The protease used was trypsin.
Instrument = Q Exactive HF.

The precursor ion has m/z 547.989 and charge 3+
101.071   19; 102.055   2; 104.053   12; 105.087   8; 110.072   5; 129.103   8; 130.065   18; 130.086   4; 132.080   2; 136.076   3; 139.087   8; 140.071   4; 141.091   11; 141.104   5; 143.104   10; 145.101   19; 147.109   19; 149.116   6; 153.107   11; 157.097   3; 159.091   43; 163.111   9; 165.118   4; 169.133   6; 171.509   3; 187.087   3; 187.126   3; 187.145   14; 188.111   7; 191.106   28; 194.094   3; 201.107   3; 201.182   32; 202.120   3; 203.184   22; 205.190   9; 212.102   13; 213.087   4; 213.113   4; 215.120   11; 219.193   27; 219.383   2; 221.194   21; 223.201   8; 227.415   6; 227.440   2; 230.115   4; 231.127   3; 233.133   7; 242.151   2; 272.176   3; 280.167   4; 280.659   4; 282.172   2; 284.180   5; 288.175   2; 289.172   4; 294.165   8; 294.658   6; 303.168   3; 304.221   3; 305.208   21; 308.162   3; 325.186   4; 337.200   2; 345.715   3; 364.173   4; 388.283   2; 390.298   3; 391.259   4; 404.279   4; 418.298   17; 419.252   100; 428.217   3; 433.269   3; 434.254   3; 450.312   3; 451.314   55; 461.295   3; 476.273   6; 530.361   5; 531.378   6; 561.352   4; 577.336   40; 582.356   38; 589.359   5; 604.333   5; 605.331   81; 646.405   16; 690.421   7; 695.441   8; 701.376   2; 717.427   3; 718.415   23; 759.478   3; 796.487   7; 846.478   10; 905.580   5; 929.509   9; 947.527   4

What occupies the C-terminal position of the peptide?
Lysine, written K.

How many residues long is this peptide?
Residue count: 8.

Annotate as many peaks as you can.
451.314 -> y1+ | 582.356 -> y2+ | 695.441 -> y3+ | 796.487 -> y4+ | 419.252 -> b1+ | 605.331 -> b2+ | 718.415 -> b3+ | 846.478 -> b4+ | 947.527 -> b5+ | 929.509 -> b5-H2O+ | 391.259 -> a1+ | 577.336 -> a2+ | 690.421 -> a3+ | 242.151 -> IQ internal | 101.071 -> imm. Q | 104.053 -> imm. M | 159.091 -> imm. W

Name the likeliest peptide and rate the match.
[iTRAQ8plex]-NWIQTIMK[iTRAQ8plex]
Certainty: 0.99

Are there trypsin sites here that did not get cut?
No site was missed.

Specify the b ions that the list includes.
b1, b2, b3, b4 and b5.